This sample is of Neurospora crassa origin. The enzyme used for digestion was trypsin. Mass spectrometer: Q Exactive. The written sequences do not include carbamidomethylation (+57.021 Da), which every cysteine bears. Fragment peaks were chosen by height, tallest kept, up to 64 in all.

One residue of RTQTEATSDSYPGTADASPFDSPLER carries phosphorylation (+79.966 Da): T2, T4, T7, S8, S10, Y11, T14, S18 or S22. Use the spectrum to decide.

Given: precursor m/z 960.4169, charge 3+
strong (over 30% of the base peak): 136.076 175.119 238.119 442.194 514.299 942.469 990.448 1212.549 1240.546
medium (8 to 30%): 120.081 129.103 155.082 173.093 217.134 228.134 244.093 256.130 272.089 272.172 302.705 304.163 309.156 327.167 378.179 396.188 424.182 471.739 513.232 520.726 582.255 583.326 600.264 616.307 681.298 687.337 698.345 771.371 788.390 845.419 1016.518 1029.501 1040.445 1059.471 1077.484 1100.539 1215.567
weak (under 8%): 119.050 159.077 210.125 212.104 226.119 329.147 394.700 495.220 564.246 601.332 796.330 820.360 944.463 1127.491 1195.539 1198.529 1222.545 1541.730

S22, not S18, is consistent with y8++ at 520.726, y5 at 681.298 and y8 at 1040.445. y8++ at 520.726, y5 at 681.298 and y8 at 1040.445 can be matched with the modification on S22, but not with it on T14. The modification must be on S22, not on Y11, to fit y8++ at 520.726, y8 at 1040.445 and b11 at 1240.546. The site turns out to be S22: RTQTEATSDSYPGTADASPFDS(+79.97)PLER.

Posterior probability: 99%
Fragment ions: 175.12 y1, 304.16 y2, 514.30 y4, 681.30 y5, 796.33 y6, 1040.45 y8, 520.73 y8++, 1127.49 y9, 564.25 y9++, 1198.53 y10, 820.36 y15++, 616.31 b5, 687.34 b6, 788.39 b7, 394.70 b7++, 990.45 b9, 1077.48 b10, 1240.55 b11, 583.33 y5-H3PO4, 698.35 y6-H3PO4, 845.42 y7-H3PO4, 942.47 y8-H3PO4, 471.74 y8-H3PO4++, 1029.50 y9-H3PO4, 1100.54 y10-H3PO4, 1215.57 y11-H3PO4, 1541.73 y15-H3PO4, 771.37 b7-NH3, 1059.47 b10-H2O, 1222.55 b11-H2O, 1212.55 a11, 155.08 internal PG, 159.08 internal GT, 173.09 internal AT, 238.12 internal PGT-H2O, 256.13 internal PGT, 327.17 internal PGTA, 442.19 internal PGTAD, 513.23 internal PGTADA, 120.08 Imm-F, 136.08 Imm-Y